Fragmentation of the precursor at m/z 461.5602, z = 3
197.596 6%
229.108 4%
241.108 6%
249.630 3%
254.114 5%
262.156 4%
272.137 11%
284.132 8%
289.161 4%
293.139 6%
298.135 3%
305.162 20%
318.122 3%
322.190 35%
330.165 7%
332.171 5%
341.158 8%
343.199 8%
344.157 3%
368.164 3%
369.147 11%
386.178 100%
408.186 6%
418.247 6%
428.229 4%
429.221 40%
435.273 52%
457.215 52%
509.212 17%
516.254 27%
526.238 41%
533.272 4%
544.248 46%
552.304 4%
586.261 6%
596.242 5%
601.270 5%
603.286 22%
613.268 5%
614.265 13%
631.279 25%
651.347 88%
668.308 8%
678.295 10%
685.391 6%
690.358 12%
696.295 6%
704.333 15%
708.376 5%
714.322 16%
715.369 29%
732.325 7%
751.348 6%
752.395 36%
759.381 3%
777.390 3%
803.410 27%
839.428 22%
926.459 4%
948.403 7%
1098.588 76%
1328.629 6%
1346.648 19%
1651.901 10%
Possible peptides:
- RDNASSTTDIFR, 99%
Molecular formula: C56H91N19O22; Calculated mass: 1381.6586 Da; Precursor mass error: +0.1 ppm; Explained intensity: 66%; Cleavages seen: 8 of 11; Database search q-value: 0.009; From protein: Altered inheritance of mitochondria protein 23, mitochondrial (AIM23, P47015); Protein positions: 31-42; Species: Saccharomyces cerevisiae; Neutral mass: 1381.659 Da; Cleavage: one end was not made by the enzyme; Order not shown by the fragments: R1-D2, T8-D9, F11-R12
Fragment ions: b(4)^2+ = 229.108; b(2) = 272.137; y(2)-17 = 305.162; y(2) = 322.190; int(TDI) = 330.165; b(3)-18 = 368.164; b(3) = 386.178; b(8)-18^2+ = 408.186; y(3)-17 = 418.247; a(4) = 429.221; y(3) = 435.273; b(4) = 457.215; a(5) = 516.254; b(5)-18 = 526.238; y(4)-17 = 533.272; b(5) = 544.248; a(6) = 603.286; b(6)-18 = 613.268; b(6) = 631.279; y(5) = 651.347; a(7) = 704.333; b(7)-18 = 714.322; b(7) = 732.325; y(6) = 752.395; y(7) = 839.428; y(8) = 926.459; b(9) = 948.403

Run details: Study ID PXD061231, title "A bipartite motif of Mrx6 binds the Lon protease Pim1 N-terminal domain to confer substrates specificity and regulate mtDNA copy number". This sample is of Saccharomyces cerevisiae origin. Sample details: material: mitochondria. Protein cleavage by trypsin. The peptides were measured on impact II. The software merged each recognised isotope cluster into one peak at charge 1.